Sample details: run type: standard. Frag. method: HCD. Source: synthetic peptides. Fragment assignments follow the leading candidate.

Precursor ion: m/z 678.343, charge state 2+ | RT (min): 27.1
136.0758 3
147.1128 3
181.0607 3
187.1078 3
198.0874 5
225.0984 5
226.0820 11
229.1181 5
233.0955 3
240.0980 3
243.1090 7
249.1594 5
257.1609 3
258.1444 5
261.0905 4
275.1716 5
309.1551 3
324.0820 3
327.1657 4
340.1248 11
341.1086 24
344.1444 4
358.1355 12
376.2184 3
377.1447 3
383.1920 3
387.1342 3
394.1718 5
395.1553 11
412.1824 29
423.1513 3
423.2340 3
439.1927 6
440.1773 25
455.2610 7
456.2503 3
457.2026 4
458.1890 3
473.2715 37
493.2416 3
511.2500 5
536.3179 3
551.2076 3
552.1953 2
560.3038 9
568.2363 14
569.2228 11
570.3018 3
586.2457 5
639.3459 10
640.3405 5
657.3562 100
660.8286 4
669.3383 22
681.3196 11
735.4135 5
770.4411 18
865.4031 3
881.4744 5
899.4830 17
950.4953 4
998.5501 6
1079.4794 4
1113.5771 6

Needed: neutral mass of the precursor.
Evaluating 2 × (m/z − 1.00728) gives 1354.671 Da.

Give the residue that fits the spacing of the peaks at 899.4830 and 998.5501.
The spacing comes out at 99.0671. That corresponds to valine (V), residue mass 99.0684.

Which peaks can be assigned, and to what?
{"y1": 147.1128, "y2": 275.1716, "y3": 376.2184, "y4": 473.2715, "y5": 560.3038, "y6": 657.3562, "y7": 770.4411, "y8": 899.4830, "y9": 998.5501, "y10": 1113.5771, "b2": 243.1090, "b3": 358.1355, "b4": 457.2026, "b5": 586.2457, "y2-H2O": 257.1609, "y2-NH3": 258.1444, "y4-H2O": 455.2610, "y6-H2O": 639.3459, "y8-H2O": 881.4744, "b2-H2O": 225.0984, "b2-NH3": 226.0820, "b3-H2O": 340.1248, "b3-NH3": 341.1086, "b4-H2O": 439.1927, "b4-NH3": 440.1773, "b5-H2O": 568.2363, "b5-NH3": 569.2228, "b6-H2O": 681.3196, "b8-H2O": 865.4031, "precursor-H2O²⁺": 669.3383, "internal VE": 229.1181, "internal PTQ-H2O": 309.1551, "internal PTQ": 327.1657, "internal DVE": 344.1444, "internal PSPT": 383.1920, "internal NDVE": 458.1890, "internal PSPTQ": 511.2500}

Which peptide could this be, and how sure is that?
QNDVEIPSPTQK
Reliability: 99%

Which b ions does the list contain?
b2, b3, b4 and b5.

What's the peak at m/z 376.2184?
The peak at m/z 376.2184 is the ion y3, which here means the last 3 residues (TQK), charge 1+.